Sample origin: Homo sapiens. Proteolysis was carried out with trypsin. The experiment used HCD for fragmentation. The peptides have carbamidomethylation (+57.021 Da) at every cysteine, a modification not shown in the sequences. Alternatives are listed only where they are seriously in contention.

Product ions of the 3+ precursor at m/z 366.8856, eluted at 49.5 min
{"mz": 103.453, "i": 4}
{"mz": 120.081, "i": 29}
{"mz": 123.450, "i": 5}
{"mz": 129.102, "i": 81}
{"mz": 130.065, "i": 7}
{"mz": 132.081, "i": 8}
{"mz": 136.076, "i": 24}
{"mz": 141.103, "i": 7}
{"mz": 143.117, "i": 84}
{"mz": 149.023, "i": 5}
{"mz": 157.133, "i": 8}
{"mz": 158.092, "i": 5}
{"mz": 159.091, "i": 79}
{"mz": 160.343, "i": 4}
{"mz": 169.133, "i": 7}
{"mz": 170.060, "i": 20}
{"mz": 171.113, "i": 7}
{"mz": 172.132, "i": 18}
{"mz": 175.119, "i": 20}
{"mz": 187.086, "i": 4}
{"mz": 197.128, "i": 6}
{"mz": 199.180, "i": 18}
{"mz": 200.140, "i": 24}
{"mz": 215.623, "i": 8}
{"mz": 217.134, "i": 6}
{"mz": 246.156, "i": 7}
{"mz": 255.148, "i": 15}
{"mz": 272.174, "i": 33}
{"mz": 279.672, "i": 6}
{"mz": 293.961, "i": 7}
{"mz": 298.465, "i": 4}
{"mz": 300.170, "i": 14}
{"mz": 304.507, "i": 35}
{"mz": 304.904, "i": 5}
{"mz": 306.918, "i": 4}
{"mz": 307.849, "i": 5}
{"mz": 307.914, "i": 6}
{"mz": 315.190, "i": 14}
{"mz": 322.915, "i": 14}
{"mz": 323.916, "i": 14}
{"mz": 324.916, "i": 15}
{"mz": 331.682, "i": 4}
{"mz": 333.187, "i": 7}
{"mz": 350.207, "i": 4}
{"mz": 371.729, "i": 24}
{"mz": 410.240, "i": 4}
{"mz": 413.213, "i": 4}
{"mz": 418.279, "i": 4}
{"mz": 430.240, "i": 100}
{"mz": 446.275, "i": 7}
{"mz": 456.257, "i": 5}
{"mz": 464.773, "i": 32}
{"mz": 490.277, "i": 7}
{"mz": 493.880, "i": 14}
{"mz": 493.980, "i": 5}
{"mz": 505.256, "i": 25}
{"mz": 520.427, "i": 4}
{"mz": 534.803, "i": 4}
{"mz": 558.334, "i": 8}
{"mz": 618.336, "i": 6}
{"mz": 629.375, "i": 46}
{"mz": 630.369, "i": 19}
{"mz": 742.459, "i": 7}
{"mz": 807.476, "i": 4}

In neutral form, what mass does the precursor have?
The calculation (m/z − 1.00728) × 3 returns 1097.635 Da.

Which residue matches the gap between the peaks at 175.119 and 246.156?
The spacing of 71.037 matches alanine (A), whose residue mass is 71.037.

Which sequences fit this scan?
GLWLAKPSAR
Reliability: 0.99
Close rivals: none in contention

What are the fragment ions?
430.24,y4
143.12,a2
159.09,immonium W
629.38,y6
272.17,int LW-CO
464.77,y8^2
371.73,y7^2
200.14,int AK
175.12,y1
315.19,y6^2
300.17,int LW
215.62,y4^2
558.33,y5
246.16,y2
171.11,b2
333.19,y3
742.46,y7
279.67,y5^2
158.09,y1-NH3
456.26,y8-NH3^2
413.21,y4-NH3

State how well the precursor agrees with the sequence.
Theory gives m/z 366.8855; the error is then +0.4 ppm.

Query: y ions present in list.
y1, y2, y3, y4, y5, y6, y7 and y8.

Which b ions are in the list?
b2.